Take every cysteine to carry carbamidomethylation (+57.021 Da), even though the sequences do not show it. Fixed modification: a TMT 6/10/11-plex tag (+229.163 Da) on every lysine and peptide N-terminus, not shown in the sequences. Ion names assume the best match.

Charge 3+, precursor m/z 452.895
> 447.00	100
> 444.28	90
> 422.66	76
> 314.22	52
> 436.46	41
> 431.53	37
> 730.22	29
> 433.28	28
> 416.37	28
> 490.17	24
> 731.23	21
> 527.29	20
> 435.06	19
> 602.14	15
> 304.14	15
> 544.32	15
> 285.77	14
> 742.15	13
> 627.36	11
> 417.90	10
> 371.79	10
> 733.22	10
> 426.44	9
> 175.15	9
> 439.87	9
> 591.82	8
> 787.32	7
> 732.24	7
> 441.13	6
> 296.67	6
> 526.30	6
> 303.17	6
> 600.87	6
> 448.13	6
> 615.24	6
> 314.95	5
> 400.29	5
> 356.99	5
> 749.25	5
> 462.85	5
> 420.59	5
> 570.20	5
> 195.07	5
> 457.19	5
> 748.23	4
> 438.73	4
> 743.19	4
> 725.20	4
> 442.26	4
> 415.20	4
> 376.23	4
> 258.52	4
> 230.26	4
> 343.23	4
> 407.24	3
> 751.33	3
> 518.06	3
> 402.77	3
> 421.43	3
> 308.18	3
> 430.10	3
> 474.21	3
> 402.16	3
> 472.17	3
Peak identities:
mz,ion
175.15,y_1
285.77,y_4++
304.14,y_2
314.22,y_5++
343.23,b_1
371.79,y_6++
407.24,y_7++
415.20,y_3-H2O
433.28,y_3
447.00,prec-H2O+++
457.19,b_2
462.85,b_7++
526.30,b_3-H2O
527.29,b_8++ or b_3-NH3
544.32,b_3
570.20,y_4
591.82,b_9++
615.24,b_4
627.36,y_5
730.22,b_5
742.15,y_6
743.19,y_6 13C
787.32,b_6
Hits:
  LNSAN[Deamidated]GHEER (0.99)
Elemental formula: C52[13C]4H90N17[15N]O21
Calculated mass: 1355.6632 Da
Taxon: Mus musculus
Residues the ladder does not order: none

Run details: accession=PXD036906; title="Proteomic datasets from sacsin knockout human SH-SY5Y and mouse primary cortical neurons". The sample comes from Mus musculus. Proteins were cut into peptides with trypsin. For these spectra the fragmentation method was CID. Low-resolution MS/MS; allow 0.5 m/z on fragment masses.